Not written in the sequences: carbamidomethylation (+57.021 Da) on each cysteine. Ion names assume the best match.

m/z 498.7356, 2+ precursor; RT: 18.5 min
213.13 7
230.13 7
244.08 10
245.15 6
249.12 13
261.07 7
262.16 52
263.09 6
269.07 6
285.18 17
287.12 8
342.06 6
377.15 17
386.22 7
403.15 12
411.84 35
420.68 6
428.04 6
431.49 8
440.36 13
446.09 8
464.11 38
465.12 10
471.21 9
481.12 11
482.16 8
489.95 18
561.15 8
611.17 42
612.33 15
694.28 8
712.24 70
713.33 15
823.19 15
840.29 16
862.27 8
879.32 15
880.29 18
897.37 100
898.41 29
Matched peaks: y_2 +DK at 262.16 | y_3 +D at 377.15 | y_4 +S at 464.11 | y_5 +F at 611.17 | y_6 +T at 712.24 | y_7 +Q at 840.29 | y_7 2+ at 420.68 | y_8 +G at 897.37 | b_3 +VGQ at 285.18 | b_4 +T at 386.22 | y_2-H2O at 244.08 | y_4-H2O at 446.09 | y_6-H2O at 694.28 | y_7-H2O 2+ at 411.84 | y_8-H2O at 879.32 | y_8-NH3 at 880.29 | y_8-H2O 2+ at 440.36 | parent-H2O 2+ at 489.95 | y_4 13C at 465.12 | y_5 13C at 612.33 | y_6 13C at 713.33 | y_8 13C at 898.41
Sequence: VGQTFSDDK - secure
Modifications: none
Elemental formula: C42H65N11O17
Calculated mass: 995.4560 Da
Mass error: +0.7 ppm
Matched intensity: 79%
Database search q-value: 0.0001
Source protein: Uncharacterized protein YdhF (ydhF, O05497)
Protein positions: 66-74
Protein's organism: Bacillus subtilis
Precursor neutral mass: 995.457 Da
Residues the ladder does not order: D8-K9

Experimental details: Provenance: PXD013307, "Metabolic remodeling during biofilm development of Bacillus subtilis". This sample is of Bacillus subtilis subsp. subtilis NCIB 3610 = ATCC 6051 = DSM 10 origin. Protein digestion was performed with trypsin. Fragmentation technique: HCD. Fragment masses are of low resolution, good to about 0.5 m/z.